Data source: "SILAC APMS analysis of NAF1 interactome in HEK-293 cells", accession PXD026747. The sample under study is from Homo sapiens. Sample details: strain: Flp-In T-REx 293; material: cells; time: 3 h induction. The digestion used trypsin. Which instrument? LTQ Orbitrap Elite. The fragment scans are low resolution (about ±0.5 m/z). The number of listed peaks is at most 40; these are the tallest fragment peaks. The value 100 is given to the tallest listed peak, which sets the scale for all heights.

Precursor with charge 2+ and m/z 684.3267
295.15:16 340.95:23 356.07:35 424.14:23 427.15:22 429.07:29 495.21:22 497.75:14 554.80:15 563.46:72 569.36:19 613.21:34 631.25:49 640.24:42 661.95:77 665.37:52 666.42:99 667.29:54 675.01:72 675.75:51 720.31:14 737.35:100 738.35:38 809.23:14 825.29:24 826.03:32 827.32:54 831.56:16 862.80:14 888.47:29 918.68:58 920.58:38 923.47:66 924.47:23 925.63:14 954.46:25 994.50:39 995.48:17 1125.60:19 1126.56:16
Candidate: ELMAWNQAENR[+6.0201] (99%)
Formula: C51[13C]6H88N18O19S
Cleavages seen: 7 of 10
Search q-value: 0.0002
Organism: Homo sapiens
Fragment matches:
295.15 16 y2
340.95 23 ?
356.07 35 b3-H2O
424.14 23 y3
427.15 22 b4-H2O
429.07 29 ?
495.21 22 y4
497.75 14 y8^2+
554.80 15 ?
563.46 72 y9^2+
569.36 19 ?
613.21 34 ?
631.25 49 b5
640.24 42 ?
661.95 77 ?
665.37 52 ?
666.42 99 ?
667.29 54 ?
675.01 72 prec-H2O^2+
675.75 51 ?
720.31 14 y6-NH3
737.35 100 y6
738.35 38 y6 M+1
809.23 14 ?
825.29 24 ?
826.03 32 ?
827.32 54 ?
831.56 16 ?
862.80 14 ?
888.47 29 ?
918.68 58 ?
920.58 38 ?
923.47 66 y7
924.47 23 y7 M+1
925.63 14 ?
954.46 25 ?
994.50 39 y8
995.48 17 y8 M+1
1125.60 19 y9
1126.56 16 y9 M+1